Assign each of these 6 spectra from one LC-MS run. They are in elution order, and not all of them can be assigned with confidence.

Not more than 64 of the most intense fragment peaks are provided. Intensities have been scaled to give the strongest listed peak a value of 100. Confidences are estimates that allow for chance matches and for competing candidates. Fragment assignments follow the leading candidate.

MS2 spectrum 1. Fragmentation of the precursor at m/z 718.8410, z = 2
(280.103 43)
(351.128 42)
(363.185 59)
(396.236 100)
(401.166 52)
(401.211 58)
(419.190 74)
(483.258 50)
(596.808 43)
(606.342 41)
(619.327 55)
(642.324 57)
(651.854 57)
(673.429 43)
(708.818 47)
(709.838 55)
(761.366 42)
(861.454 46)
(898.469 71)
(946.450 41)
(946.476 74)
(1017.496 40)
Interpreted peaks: 401.211 y3+, 483.258 y4-NH3+, 709.838 precursor-H2O++, 761.366 y7+, 946.450 y9+, 1017.496 y10+
Shortlist: {"FGGGTANASSSVPER": "fairly high, 90%"}

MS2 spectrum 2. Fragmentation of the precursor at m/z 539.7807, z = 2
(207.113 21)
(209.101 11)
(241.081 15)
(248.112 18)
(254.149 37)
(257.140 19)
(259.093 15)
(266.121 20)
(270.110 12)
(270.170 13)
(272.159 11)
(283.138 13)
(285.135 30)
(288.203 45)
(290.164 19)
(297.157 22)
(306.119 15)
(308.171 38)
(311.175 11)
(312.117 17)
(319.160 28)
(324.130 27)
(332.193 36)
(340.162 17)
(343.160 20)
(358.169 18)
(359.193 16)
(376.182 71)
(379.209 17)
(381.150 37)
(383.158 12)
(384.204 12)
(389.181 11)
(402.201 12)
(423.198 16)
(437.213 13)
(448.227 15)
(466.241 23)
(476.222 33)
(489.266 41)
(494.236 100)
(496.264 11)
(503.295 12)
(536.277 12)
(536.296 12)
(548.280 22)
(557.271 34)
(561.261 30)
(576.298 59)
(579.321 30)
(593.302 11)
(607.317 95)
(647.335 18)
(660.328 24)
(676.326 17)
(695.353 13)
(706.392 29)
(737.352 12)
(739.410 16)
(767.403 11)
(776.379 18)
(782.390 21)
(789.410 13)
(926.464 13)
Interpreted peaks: 254.149 b3-H2O+, 272.159 b3+, 332.193 y4+, 561.261 y7+, 660.328 y8+
Shortlist: {"ALSFVGGN[Deamidated]GGAK": "medium, 65%"}

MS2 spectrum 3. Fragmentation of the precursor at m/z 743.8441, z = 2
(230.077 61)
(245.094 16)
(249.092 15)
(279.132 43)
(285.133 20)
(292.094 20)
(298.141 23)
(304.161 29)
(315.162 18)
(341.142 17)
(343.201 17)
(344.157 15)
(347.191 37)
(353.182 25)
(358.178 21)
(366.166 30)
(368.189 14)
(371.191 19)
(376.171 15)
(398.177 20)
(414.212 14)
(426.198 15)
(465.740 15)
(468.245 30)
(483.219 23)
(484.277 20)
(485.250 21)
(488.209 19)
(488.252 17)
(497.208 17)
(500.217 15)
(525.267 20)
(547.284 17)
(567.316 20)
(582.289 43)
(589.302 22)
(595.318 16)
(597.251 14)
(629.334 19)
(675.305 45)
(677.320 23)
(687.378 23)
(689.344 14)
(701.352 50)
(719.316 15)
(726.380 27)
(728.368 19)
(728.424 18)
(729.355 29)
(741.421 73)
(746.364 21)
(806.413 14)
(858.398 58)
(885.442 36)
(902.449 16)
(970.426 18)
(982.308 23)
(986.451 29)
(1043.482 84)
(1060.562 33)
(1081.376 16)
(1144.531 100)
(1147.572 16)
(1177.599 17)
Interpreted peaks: 230.077 b2+, 315.162 a3+, 426.198 b4-H2O+, 468.245 y4+, 483.219 b5-H2O+, 582.289 y5+, 729.355 y6+, 858.398 y7+, 986.451 y8+, 1043.482 y9+, 1144.531 y10+
Shortlist: {"NN[Deamidated]LTGQEFNSYAK": "low, 55%", "N[Deamidated]NLTGQEFNSYAK": "low, 45%"}
Protein: Glycerol-3-phosphate dehydrogenase SDP6, mitochondrial (SDP6, Q9SS48)
Organism: Arabidopsis thaliana

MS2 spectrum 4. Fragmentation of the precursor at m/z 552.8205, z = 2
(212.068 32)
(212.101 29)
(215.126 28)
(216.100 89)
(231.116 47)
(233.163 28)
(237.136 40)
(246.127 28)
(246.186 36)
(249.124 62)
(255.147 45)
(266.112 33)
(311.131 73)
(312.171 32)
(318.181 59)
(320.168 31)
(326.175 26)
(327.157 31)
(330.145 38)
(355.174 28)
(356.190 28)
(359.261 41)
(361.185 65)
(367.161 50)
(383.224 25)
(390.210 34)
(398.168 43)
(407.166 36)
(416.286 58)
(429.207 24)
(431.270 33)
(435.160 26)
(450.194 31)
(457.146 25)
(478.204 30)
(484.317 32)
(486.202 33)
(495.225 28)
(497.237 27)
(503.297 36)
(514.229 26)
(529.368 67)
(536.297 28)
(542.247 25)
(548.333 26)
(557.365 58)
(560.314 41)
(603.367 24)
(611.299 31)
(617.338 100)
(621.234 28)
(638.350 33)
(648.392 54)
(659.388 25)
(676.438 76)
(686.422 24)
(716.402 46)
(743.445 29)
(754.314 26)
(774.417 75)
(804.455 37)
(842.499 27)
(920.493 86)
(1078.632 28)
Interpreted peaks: 216.100 b2+, 246.186 y2+, 330.145 b3+, 359.261 y3+, 416.286 y4+, 429.207 b4+, 529.368 y5+, 676.438 y6+
Shortlist: {"TNNVFIGLVK": "fairly high, 90%"}

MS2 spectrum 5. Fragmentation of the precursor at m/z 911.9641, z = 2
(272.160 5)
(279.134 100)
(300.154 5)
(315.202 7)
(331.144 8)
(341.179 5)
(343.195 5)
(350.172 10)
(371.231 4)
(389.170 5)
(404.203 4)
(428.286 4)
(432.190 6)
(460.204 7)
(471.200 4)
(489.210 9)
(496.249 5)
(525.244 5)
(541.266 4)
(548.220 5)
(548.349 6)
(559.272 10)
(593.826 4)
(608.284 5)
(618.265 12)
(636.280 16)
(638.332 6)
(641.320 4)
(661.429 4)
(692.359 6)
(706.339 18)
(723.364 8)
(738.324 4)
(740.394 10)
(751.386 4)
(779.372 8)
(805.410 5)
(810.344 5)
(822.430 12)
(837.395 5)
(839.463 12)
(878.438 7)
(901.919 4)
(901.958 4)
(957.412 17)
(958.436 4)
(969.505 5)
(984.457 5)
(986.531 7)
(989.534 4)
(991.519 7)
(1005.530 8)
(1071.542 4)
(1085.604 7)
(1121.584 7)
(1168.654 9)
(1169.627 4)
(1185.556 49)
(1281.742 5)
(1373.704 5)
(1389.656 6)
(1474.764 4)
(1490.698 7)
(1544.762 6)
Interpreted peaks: 272.160 a3+, 279.134 y2+, 300.154 b3+, 350.172 y3+, 389.170 int TSEA, 496.249 b5-NH3+, 723.364 b7-NH3+, 738.324 y7+, 740.394 b7+, 822.430 b8-NH3+, 837.395 y8+, 839.463 b8+, 969.505 b9-NH3+, 984.457 y9+, 986.531 b9+, 1085.604 b10+, 1168.654 b11-H2O+, 1169.627 b11-NH3+
Shortlist: {"AEVVNNLVFVTSEAAPY": "fairly high, 90%"}

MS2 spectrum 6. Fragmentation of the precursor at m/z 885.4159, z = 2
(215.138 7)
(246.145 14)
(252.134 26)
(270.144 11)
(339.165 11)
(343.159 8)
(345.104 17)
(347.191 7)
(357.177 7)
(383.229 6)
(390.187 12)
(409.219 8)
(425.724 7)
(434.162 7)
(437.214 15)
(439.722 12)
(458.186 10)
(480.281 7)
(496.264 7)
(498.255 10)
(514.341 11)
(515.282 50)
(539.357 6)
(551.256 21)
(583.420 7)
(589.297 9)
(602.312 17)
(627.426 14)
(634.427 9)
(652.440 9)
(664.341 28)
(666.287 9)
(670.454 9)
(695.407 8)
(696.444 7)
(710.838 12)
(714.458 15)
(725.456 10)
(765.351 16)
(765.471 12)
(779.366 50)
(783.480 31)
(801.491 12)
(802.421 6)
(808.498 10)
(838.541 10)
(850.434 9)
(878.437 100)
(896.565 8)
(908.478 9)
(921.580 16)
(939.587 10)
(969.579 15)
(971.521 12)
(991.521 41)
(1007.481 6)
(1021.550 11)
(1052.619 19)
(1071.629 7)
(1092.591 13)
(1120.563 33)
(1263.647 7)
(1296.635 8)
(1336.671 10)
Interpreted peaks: 434.162 b4+, 480.281 y4+, 602.312 y11-H2O++, 908.478 y8+, 1021.550 y9+, 1092.591 y10+, 1336.671 y12+
Shortlist: {"N[Deamidated]GNFDEALDLEAFVSK": "low, 50%", "NGN[Deamidated]FDEALDLEAFVSK": "very low, 15%"}

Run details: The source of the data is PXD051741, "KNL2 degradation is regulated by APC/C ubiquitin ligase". The sample originates from Arabidopsis thaliana. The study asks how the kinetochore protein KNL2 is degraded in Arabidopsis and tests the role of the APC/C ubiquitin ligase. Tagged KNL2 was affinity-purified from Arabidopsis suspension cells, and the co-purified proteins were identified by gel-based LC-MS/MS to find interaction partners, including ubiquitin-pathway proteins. Experimental condition: extract: IgG bead affinity purification, in-gel tryptic digest. Digestion was done with trypsin. Data acquired on maXis.